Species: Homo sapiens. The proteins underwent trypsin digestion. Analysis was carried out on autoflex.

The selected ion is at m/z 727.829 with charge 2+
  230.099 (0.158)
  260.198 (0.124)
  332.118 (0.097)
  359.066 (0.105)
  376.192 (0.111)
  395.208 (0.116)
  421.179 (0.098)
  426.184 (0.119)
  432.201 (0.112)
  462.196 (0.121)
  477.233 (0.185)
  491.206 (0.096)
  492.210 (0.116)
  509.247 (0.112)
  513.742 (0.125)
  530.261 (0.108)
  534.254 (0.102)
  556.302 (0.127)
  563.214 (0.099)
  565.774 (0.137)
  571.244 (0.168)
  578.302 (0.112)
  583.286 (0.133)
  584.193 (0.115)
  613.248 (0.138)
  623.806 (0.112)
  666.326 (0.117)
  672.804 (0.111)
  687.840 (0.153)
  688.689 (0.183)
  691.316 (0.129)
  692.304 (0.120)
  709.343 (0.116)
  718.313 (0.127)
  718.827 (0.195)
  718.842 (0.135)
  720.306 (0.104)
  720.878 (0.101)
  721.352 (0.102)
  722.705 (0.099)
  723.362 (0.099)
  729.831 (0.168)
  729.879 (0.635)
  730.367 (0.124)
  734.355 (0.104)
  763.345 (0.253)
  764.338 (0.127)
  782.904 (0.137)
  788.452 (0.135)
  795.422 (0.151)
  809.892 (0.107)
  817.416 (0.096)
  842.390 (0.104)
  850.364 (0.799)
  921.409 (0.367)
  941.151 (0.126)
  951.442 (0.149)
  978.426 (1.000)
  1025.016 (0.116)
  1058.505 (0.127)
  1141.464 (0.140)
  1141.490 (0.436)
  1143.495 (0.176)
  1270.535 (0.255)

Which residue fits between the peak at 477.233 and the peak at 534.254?
For a gap of 57.021, the match is glycine (G), with residue mass 57.021.

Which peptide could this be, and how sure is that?
ALEYGASC[+57.0215]EDIAR
Match confidence: near certain

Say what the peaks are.
b(4) = 477.233, b(5) = 534.254, y(10)^2 = 571.244, y(12)^2 = 692.304, precursor-18^2 = 718.827, y(6) = 763.345, y(7) = 850.364, y(8) = 921.409, y(9) = 978.426, y(10) = 1141.490, y(11) = 1270.535

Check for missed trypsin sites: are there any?
The peptide contains none.

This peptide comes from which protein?
Dihydrolipoyl dehydrogenase, mitochondrial (DLD, P09622), residues 470 to 482.

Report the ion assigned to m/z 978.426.
The peak at m/z 978.426 is assigned to y(9), which represents the last 9 residues (GASCEDIAR), charge 1+.